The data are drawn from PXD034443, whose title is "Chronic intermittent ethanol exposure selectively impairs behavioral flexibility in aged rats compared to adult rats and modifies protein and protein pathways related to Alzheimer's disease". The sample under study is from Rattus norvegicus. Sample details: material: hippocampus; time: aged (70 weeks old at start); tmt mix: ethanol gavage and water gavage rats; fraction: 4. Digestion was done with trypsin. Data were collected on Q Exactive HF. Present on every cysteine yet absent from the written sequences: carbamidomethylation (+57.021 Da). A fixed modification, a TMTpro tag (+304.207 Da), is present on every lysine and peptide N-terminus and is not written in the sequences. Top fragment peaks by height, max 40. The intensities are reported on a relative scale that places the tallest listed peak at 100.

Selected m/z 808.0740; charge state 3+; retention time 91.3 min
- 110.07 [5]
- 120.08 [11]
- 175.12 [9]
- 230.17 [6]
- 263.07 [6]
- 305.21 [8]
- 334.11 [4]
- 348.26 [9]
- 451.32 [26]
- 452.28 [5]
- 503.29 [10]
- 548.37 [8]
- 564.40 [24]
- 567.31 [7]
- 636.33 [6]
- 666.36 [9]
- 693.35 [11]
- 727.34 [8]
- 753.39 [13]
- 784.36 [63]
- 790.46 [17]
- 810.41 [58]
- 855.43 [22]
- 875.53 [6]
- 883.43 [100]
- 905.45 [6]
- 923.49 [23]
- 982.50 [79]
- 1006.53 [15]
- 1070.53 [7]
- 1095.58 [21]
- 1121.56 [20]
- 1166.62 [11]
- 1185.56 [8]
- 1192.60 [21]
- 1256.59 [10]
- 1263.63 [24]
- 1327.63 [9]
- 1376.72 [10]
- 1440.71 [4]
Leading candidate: FDCGVVIAADM[+15.9949]LGSYGSLAR (confidence 0.99)
Modified residues: oxidation on M11; Formula: C99[13C]7H169N25[15N]2O33S2; Monoisotopic mass: 2421.1993 Da; Error: +0.4 ppm; Bonds covered: 16 of 19; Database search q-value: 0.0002; Observed mass: 2421.200 Da; Residues whose order the peaks leave open: G16-A19
Peak annotations: 120.08 imm F, 175.12 y1, 263.07 internal DM[+15.9949], 305.21 tag ion, 334.11 internal ADM[+15.9949], 452.28 b1, 503.29 y5, 567.31 b2, 666.36 y6, 727.34 b3, 753.39 y7, 784.36 b4, 810.41 y8, 855.43 a5, 883.43 b5, 923.49 y9, 982.50 b6, 1006.53 y10-CH4SO, 1070.53 y10, 1095.58 b7, 1121.56 y11-CH4SO, 1166.62 b8, 1185.56 y11, 1192.60 y12-CH4SO, 1256.59 y12, 1263.63 y13-CH4SO, 1327.63 y13, 1376.72 y14-CH4SO, 1440.71 y14